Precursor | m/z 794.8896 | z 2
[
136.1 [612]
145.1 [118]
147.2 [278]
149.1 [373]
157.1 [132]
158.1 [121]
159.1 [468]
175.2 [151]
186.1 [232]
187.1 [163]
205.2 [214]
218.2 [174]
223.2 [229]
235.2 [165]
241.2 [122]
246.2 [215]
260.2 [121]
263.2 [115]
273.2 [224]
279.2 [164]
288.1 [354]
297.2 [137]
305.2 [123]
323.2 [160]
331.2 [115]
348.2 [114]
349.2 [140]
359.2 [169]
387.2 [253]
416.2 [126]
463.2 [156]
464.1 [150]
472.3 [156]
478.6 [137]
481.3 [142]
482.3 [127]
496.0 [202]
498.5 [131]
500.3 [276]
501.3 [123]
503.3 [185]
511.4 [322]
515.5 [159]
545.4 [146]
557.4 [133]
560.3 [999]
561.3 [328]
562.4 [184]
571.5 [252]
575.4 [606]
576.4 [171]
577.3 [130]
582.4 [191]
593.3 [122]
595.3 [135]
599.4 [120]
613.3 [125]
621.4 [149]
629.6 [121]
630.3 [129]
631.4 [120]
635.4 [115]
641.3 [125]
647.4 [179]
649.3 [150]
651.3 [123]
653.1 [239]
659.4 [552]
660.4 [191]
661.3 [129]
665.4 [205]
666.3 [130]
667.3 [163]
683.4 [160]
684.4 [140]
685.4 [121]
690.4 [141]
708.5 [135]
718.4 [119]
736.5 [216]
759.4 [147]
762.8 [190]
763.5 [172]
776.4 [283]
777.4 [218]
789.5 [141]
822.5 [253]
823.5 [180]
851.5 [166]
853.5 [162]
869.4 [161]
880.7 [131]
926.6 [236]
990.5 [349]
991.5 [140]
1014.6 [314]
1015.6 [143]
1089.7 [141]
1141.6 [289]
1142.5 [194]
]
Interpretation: GDDVLVHYDPM[Oxidation]IAK
Estimated confidence: high, 95%
Molecular formula: C70H109N17O23S | Calculated mass: 1587.7603 Da | Share of listed intensity explained: 29% | Bond coverage: 10 of 13 | Protein: 3-methylcrotonyl-CoA carboxylase, putative (Tb08.10K10.840, Q57YQ4) | Species: Trypanosoma brucei | Termini: one end was not made by the enzyme | Order not shown by the fragments: G1-D3, P10-M11
Interpreted peaks: [(147.2, "y1"), (218.2, "y2"), (331.2, "y3"), (575.4, "y5"), (690.4, "y6"), (853.5, "y7"), (990.5, "y8"), (496.0, "y8 2+"), (1089.7, "y9"), (545.4, "y9 2+"), (288.1, "b3"), (387.2, "b4"), (500.3, "b5"), (599.4, "b6"), (736.5, "b7"), (1014.6, "b9"), (557.4, "y5-H2O"), (718.4, "b7-H2O"), (145.1, "a2"), (260.2, "a3"), (359.2, "a4"), (472.3, "a5"), (136.1, "immonium Y"), (501.3, "b5 isotope"), (576.4, "y5 isotope"), (991.5, "y8 isotope"), (1015.6, "b9 isotope")]

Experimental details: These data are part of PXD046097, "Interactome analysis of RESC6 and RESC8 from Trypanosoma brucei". The biological source of the sample is Trypanosoma brucei. Experimental condition: strain: procyclic form 29-13; material: mitochondrial extract; extract: streptavidin pulldown of biotinylated proteins; genotype: parental (no TurboID). The sample was digested using trypsin. Peptides were fragmented with HCD and the spectra were recorded on Orbitrap Fusion Lumos. Fragments were measured at unit resolution, so match them within 0.5 m/z.